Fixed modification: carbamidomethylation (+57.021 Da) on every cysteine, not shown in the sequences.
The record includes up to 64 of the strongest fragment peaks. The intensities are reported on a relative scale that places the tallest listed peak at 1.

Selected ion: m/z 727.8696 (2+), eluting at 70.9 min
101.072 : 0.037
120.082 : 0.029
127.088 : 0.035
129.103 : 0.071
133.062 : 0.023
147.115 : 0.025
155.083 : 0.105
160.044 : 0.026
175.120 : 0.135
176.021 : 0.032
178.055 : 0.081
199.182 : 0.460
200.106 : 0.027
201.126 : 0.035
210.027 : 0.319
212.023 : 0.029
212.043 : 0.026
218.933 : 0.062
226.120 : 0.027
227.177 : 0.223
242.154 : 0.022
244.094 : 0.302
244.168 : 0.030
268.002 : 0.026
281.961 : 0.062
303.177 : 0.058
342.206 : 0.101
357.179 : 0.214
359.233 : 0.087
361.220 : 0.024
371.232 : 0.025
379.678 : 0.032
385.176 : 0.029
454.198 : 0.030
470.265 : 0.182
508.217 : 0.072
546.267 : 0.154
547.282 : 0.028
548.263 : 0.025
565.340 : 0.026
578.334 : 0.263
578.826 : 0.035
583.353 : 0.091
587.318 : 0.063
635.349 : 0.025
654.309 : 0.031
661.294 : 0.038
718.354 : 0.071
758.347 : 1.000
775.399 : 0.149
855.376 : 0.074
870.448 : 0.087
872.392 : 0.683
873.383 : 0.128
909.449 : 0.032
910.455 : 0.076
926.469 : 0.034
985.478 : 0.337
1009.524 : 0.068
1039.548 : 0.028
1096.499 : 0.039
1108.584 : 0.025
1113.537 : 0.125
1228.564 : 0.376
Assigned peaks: 175.12 is y1, 303.18 is y3, 546.27 is y5, 661.29 is y6, 758.35 is y7, 379.68 is y7^2, 872.39 is y8, 985.48 is y9, 1113.54 is y10, 1228.56 is y11, 227.18 is b2, 342.21 is b3, 470.27 is b4, 583.35 is b5, 548.26 is y10-H2O^2, 565.34 is b5-H2O, 199.18 is a2, 242.15 is internal QL, 244.09 is internal DQ, 357.18 is internal IDQ, 101.07 is Q immonium
Call: LIDQLNPDNEAGR (highly likely)
Modifications: none
Precursor mass error: +5.9 ppm
Explained intensity: 64%
Backbone bonds with an ion: 9 of 12
Measured neutral mass: 1453.725 Da

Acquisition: Protease: trypsin. For these measurements the instrument was Q Exactive.